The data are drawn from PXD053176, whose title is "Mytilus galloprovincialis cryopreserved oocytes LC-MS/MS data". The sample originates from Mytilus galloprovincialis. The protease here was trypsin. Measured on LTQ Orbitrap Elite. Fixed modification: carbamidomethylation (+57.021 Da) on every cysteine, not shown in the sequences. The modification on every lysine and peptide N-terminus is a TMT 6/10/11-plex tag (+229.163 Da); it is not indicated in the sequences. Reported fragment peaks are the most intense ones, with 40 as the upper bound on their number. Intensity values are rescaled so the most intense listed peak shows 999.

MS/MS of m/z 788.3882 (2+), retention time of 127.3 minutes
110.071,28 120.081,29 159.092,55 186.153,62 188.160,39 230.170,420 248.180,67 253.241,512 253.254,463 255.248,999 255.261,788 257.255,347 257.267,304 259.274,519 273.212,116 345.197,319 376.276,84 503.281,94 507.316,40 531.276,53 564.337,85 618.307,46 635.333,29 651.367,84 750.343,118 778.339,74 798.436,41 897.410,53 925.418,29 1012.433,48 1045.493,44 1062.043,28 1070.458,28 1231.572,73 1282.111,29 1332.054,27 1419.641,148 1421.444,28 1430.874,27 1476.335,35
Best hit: DWSCFSGMK
Probability correct: 99%
PTMs: only the fixed ones; Intensity explained: 27%; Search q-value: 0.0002; Source protein: Dipeptidyl peptidase 1 (MGAL_10B025597, A0A8B6HD04); Neutral mass: 1574.762 Da; Residues the ladder does not order: none
What each peak is:
376.276 y1
507.316 y2
564.337 y3
651.367 y4
798.436 y5
1045.493 y7
1231.572 y8
345.197 b1
531.276 b2
618.307 b3
778.339 b4
1012.433 b6
503.281 a2
750.343 a4
120.081 imm(F)
159.092 imm(W)
230.170 intact tag